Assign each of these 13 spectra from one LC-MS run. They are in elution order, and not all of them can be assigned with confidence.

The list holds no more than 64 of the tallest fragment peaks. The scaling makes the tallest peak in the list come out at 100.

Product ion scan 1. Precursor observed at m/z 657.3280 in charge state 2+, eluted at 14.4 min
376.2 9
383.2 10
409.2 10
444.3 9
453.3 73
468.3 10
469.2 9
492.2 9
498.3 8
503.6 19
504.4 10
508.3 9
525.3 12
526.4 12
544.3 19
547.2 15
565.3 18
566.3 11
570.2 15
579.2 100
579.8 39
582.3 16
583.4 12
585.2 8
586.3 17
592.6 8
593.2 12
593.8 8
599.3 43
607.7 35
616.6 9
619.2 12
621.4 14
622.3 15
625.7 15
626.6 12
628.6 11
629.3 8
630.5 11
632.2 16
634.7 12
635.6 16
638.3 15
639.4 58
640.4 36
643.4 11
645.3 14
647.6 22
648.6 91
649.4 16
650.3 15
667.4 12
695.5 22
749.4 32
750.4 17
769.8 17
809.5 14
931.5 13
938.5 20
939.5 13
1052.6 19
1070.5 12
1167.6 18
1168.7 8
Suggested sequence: (+26)-RAEAQINENDK - low, 55% / something unlisted - low, 45%
Assigned peaks: y3 = 376.2; y5 = 619.2; y8 = 931.5; b3 = 383.2; b5 = 582.3; b6 = 695.5; b7 = 809.5; b8 = 938.5; b9 = 1052.6; b10 = 1167.6; precursor-H2O^2 = 648.6; b8 iso1 = 939.5; b10 iso1 = 1168.7

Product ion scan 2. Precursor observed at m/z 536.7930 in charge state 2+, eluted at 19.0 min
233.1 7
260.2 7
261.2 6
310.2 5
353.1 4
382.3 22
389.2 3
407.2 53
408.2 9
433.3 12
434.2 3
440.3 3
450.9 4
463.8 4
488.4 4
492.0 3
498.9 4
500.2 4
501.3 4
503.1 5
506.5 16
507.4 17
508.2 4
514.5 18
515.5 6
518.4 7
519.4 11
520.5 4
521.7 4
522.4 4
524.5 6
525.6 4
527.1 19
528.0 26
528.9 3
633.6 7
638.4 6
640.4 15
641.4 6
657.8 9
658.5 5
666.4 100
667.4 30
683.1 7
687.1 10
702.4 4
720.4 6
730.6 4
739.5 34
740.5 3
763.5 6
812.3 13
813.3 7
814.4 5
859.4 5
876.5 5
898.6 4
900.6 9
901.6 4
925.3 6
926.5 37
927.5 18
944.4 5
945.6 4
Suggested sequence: (+26)-AVRSPEPYK - high, 85% / something unlisted - very low, 15%
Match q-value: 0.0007 | Species: Bacillus subtilis | Stretches of unproven order: A1-V2, P5-E6
Assigned peaks: y2 = 310.2; y3 = 407.2; y6 = 720.4; y7 = 876.5; b4 = 440.3; b6 = 666.4; b7 = 763.5; b7^2 = 382.3; b8 = 926.5; y3-H2O = 389.2; y6-H2O = 702.4; y7-NH3 = 859.4; b5-H2O or y4-NH3 = 519.4; precursor-H2O^2 = 528.0; y3 iso1 = 408.2; b6 iso1 = 667.4; b8 iso1 = 927.5

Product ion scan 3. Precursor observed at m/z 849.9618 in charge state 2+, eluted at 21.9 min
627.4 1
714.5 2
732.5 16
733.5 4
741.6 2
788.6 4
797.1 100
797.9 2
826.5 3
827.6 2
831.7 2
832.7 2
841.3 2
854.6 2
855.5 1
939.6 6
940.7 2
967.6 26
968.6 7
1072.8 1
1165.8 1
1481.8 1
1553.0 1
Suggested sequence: (cam)-ARAAAENIIPTSTGAAK - very low, 25% / ARAAAE(cam)NIIPTSTGAAK - very low, 10% / something unlisted - moderate, 65%
The doubt is over which residue is modified.
Assigned peaks, taking the likeliest candidate: y8 = 732.5; b8 = 854.6; b9 = 967.6; b11 = 1165.8; b15 = 1481.8; y8-H2O = 714.5; a8 = 826.5; a9 = 939.6; y8 iso1 = 733.5; b8 iso1 = 855.5; b9 iso1 = 968.6

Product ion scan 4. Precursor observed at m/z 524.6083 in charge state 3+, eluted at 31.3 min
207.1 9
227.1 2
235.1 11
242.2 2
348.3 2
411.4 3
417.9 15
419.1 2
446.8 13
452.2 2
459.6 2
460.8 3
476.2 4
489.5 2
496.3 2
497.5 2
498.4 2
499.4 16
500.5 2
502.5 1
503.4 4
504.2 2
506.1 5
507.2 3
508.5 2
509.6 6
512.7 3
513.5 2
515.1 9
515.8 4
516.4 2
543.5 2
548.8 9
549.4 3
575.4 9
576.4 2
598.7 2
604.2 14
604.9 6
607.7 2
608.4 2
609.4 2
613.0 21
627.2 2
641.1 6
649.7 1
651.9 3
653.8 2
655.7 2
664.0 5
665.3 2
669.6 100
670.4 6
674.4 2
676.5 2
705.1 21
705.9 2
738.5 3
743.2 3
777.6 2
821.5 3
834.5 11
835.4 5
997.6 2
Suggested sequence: YALQVYPEE(cam)FKK - low, 55% / YALQVYPE(cam)EFKK - very low, 10% / YALQVYPEEFK(cam)K - very low, 10% / something unlisted - very low, 25%
The doubt is over which residue is modified.
Assigned peaks, taking the likeliest candidate: y4 = 608.4; y6 = 834.5; y6^2 = 417.9; y7^2 = 499.4; y8^2 = 548.8; y9^2 = 613.0; y10^2 = 669.6; y10^3 = 446.8; y11^2 = 705.1; b2 = 235.1; b3 = 348.3; b4 = 476.2; b5 = 575.4; b6 = 738.5; a2 = 207.1; y9-NH3^2 or y9-H2O^2 = 604.2; b5 iso1 = 576.4

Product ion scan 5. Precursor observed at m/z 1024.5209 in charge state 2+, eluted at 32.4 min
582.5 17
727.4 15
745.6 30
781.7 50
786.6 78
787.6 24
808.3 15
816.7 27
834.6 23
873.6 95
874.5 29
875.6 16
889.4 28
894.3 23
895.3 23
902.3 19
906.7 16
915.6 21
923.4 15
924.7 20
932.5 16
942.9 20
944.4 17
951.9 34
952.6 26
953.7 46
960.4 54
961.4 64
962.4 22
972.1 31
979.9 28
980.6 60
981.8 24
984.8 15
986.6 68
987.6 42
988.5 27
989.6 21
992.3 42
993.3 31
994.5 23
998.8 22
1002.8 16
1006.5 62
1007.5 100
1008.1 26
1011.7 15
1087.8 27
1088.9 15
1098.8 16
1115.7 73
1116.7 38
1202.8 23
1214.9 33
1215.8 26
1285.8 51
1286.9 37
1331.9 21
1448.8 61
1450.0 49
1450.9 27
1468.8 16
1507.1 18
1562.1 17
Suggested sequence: AAGATDIYAVELSPERQ(deam)QK - low, 50% / AAGATDIYAVELSPERQQ(deam)K - low, 45%
The doubt is over which residue is modified.
Species: Bacillus subtilis
Assigned peaks, taking the likeliest candidate: y6 = 786.6; y7 = 873.6; y8 = 986.6; y9 = 1115.7; y10 = 1214.9; y11 = 1285.8; y12 = 1448.8; y13 = 1562.1; y13^2 = 781.7; y17^2 = 953.7; b9 = 834.6; b7-H2O = 582.5; b8-H2O = 745.6; b10-H2O = 915.6; y6 iso1 = 787.6; y7 iso1 = 874.5; y8 iso1 = 987.6; y9 iso1 = 1116.7; y10 iso1 = 1215.8; y11 iso1 = 1286.9; y12 iso1 = 1450.0

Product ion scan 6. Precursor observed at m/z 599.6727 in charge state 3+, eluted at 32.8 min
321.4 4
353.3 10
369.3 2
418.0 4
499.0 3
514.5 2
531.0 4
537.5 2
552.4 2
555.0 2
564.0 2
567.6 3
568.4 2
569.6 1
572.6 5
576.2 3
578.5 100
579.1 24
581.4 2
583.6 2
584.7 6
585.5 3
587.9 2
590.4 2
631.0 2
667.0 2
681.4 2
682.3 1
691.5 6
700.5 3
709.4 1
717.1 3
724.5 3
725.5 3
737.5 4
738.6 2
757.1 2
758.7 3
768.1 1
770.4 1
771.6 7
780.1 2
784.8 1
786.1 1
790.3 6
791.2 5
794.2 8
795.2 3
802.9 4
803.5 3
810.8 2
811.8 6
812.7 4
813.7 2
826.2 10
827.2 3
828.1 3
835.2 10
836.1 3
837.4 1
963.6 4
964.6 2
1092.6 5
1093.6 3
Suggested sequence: (+26)-AGLIRVTPEELRAM(ox)AK - low, 55% / something unlisted - low, 45%
Assigned peaks: y9^2 = 531.0; y10^2 = 581.4; b7 = 737.5; b10 = 1092.6; b13^2 = 717.1; b15^2 = 826.2; y6^2 or a4 = 353.3; b10 iso1 = 1093.6

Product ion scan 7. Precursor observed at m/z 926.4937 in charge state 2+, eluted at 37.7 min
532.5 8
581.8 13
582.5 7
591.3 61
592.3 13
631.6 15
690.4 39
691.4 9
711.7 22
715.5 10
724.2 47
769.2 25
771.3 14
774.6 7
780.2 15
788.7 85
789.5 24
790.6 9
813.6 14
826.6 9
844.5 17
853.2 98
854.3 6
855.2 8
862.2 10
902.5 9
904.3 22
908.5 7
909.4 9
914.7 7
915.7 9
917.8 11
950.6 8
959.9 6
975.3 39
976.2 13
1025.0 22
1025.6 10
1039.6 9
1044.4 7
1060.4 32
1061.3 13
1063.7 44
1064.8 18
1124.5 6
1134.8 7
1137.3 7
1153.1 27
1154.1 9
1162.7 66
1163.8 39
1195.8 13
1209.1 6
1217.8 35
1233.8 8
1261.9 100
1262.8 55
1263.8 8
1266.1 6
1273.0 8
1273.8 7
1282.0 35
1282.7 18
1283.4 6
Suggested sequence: ISDDIIRHIVVKE(cam)EE - low, 40% / ISDDIIRHIVVK(cam)EEE - very low, 30% / ISDDIIRHIVVKEE(cam)E - very low, 5% / something unlisted - very low, 25%
The doubt is over which residue is modified.
Assigned peaks, taking the likeliest candidate: y4 = 591.3; y5 = 690.4; y6 = 789.5; y7 = 902.5; y8 = 1039.6; y9 = 1195.8; y11^2 = 711.7; y12^2 = 769.2; y13^2 = 826.6; b7 = 813.6; b8 = 950.6; b9 = 1063.7; b9^2 = 532.5; b10 = 1162.7; b11 = 1261.9; b11^2 = 631.6; b13^2 = 788.7; b14^2 = 853.2; a10 = 1134.8; a11 = 1233.8; precursor-H2O^2 = 917.8; y4 iso1 = 592.3; y5 iso1 = 691.4; y6 iso1 = 790.6; b9 iso1 = 1064.8; b10 iso1 = 1163.8; b11 iso1 = 1262.8

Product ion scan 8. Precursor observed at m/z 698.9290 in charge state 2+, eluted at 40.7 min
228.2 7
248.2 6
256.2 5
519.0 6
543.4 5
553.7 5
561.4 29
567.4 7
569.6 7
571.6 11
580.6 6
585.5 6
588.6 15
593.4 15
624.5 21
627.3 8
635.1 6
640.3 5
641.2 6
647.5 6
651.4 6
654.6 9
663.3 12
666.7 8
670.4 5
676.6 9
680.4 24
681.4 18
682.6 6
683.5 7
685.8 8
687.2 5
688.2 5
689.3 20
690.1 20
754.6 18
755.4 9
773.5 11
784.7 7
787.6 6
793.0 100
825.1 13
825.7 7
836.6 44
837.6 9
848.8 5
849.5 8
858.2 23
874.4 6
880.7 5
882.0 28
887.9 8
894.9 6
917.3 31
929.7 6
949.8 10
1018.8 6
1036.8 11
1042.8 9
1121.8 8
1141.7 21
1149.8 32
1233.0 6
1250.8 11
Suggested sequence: (cam)-VVVLRPDLSLTK - moderate, 65% / something unlisted - very low, 35%
Assigned peaks: y2 = 248.2; y5 = 561.4; y6 = 676.6; y7 = 773.5; y8 = 929.7; y9 = 1042.8; y10 = 1141.7; y10^2 = 571.6; b2 = 256.2; b5 = 624.5; b7 = 836.6; b8 = 949.8; b9 = 1036.8; b10 = 1149.8; b11 = 1250.8; y5-H2O = 543.4; b9-H2O = 1018.8; b11-H2O = 1233.0; a2 = 228.2; a10 = 1121.8; precursor-H2O^2 = 690.1; b7 iso1 = 837.6

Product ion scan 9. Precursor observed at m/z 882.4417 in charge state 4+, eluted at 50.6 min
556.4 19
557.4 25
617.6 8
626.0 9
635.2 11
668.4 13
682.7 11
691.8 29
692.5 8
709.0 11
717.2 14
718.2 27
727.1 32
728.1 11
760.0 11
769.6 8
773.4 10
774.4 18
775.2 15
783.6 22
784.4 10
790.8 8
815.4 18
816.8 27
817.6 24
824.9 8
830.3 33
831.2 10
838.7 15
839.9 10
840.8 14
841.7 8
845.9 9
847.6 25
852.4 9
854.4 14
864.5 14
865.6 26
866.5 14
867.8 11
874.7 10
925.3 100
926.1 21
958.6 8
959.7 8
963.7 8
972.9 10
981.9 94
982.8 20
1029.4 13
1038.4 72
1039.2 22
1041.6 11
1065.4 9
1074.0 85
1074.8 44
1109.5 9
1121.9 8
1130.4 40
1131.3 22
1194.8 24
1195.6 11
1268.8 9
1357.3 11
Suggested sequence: THESDTGSPEVQIAILTDSINNLNEH(cam)LRTHK - very low, 15% / THESDTGSPEVQIAILTDSINNLNEHLRTH(cam)K - very low, 15% / THESDTGSPEVQIAILTDSINNLNE(cam)HLRTHK - very low, 10% / something unlisted - low, 60%
The doubt is over which residue is modified.
Assigned peaks, taking the likeliest candidate: y14^2 = 874.7; y15^2 = 925.3; y16^2 = 981.9; y17^2 = 1038.4; y17^3 = 692.5; y18^2 = 1074.0; y19^2 = 1130.4; b8 = 815.4; b10 = 1041.6; b14^2 = 727.1; b15^2 = 783.6

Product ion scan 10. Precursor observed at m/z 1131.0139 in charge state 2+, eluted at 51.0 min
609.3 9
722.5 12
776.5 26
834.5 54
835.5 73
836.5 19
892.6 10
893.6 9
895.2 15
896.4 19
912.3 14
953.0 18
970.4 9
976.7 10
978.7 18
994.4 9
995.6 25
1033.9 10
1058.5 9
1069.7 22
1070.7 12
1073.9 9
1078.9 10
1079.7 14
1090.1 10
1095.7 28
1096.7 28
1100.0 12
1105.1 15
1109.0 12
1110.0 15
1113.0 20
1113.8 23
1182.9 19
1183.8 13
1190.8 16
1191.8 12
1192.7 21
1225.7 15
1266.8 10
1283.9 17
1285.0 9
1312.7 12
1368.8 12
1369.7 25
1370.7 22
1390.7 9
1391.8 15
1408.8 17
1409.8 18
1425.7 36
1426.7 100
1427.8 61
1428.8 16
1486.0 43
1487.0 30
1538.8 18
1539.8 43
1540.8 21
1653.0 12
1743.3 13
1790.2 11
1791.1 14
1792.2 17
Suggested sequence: none found

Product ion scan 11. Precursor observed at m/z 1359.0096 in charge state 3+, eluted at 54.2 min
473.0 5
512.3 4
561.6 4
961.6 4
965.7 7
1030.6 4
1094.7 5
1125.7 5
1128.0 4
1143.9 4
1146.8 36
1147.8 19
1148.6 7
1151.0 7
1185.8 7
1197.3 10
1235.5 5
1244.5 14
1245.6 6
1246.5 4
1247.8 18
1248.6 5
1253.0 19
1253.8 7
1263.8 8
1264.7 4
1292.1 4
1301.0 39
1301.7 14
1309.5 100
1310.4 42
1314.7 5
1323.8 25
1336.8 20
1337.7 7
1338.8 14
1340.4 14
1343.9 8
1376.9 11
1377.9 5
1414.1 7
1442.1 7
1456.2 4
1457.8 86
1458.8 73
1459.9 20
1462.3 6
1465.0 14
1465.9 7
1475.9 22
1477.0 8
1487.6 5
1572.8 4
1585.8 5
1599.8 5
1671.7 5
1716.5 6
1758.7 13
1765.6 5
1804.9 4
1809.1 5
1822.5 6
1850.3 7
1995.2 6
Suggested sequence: HAPAAIGPYSQGIIVNN(deam)MFYSSGQIPLTPSGEMVNGDIK - very low, 25% / HAPAAIGPYSQGIIVN(deam)NMFYSSGQIPLTPSGEMVNGDIK - very low, 20% / HAPAAIGPYSQGIIVNNMFYSSGQIPLTPSGEMVNGDIK at M+1 - very low, 15% / HAPAAIGPYSQGIIVNNMFYSSGQ(deam)IPLTPSGEMVNGDIK - very low, 10% / something unlisted - very low, 30%
Assigned peaks, taking the likeliest candidate: y11 = 1146.8; y12 = 1247.8; y14 = 1457.8; y24^2 = 1301.0; y35^2 = 1850.3; b6 = 561.6; b13 = 1263.8; b14 = 1376.9; b15 = 1475.9; b24^2 = 1253.0; b25^2 = 1309.5; b34^2 = 1765.6; b35^2 = 1822.5; b24-H2O^2 = 1244.5; y11 iso1 = 1147.8; y12 iso1 = 1248.6; b13 iso1 = 1264.7; b14 iso1 = 1377.9; y14 iso1 = 1458.8; b15 iso1 = 1477.0

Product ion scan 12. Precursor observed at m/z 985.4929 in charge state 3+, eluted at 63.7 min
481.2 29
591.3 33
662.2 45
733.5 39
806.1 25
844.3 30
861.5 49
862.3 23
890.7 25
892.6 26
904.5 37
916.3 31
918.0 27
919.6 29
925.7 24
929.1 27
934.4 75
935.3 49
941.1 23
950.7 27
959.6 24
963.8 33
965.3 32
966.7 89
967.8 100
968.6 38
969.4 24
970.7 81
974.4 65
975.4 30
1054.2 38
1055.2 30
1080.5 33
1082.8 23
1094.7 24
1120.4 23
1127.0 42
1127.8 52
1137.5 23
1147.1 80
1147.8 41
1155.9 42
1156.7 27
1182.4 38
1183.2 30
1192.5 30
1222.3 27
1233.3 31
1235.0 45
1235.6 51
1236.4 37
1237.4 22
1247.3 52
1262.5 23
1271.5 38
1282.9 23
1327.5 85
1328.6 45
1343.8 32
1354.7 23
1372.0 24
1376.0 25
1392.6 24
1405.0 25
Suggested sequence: GYAVGQFNLNNLEFTQAILQAAEEE(cam)K - very low, 15% / GYAVGQFNLNNLEFTQAILQAAEE(cam)EK - very low, 15% / GYAVGQFNLNNLEFTQAILQAAE(cam)EEK - very low, 5% / something unlisted - moderate, 65%
The doubt is over which residue is modified.
Assigned peaks, taking the likeliest candidate: y4 = 591.3; y5 = 662.2; y6 = 733.5; y7 = 861.5; y8 = 974.4; y22^2 = 1282.9; b9 = 950.7; b17^2 = 934.4; b21^2 = 1147.1; b22^2 = 1182.4; b23^2 = 1247.3; b25^2 = 1405.0; y7-NH3 = 844.3; b17-H2O^2 = 925.7; y7 iso1 = 862.3; y8 iso1 = 975.4

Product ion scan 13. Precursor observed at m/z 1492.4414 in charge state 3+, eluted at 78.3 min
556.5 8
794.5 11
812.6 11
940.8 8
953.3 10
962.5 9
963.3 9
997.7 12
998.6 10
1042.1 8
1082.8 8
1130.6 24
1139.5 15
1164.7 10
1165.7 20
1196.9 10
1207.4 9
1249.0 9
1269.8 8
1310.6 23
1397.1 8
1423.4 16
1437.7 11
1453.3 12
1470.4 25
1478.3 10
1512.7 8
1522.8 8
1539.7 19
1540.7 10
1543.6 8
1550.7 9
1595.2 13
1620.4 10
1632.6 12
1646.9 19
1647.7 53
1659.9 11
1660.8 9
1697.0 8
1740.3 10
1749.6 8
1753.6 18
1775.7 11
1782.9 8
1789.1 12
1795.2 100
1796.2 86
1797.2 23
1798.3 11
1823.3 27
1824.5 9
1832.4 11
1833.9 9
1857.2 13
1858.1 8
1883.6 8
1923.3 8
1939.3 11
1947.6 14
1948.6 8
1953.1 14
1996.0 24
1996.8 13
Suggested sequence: PETIDQTNASVS(fo)QSQQDLIDQLLKPEVQESLTVLVDQLPK - very low, 15% / PETIDQTNASVSQS(fo)QQDLIDQLLKPEVQESLTVLVDQLPK - very low, 15% / PETIDQTNAS(fo)VSQSQQDLIDQLLKPEVQESLTVLVDQLPK - very low, 5% / something unlisted - moderate, 65%
The doubt is over which residue is modified.
Assigned peaks, taking the likeliest candidate: y7 = 812.6; y16 = 1795.2; y17 = 1923.3; y21^2 = 1196.9; y31^2 = 1753.6; y32^2 = 1789.1; b29^2 = 1632.6; b32^2 = 1782.9; b33^2 = 1832.4; b36^2 = 1996.0; y7-H2O = 794.5; y20^2 or b11-NH3 = 1139.5; y16 iso1 = 1796.2

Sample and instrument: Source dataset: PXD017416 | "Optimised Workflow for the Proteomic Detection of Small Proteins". Biological source: Bacillus subtilis subsp. subtilis str. 168. Experimental condition: strain: 168 trp+; material: cells (intracellular proteins); extract: Lys-C digest; method: LTQ Orbitrap Elite, CID. The method of fragmentation was CID. Low-resolution MS/MS; allow 0.5 m/z on fragment masses.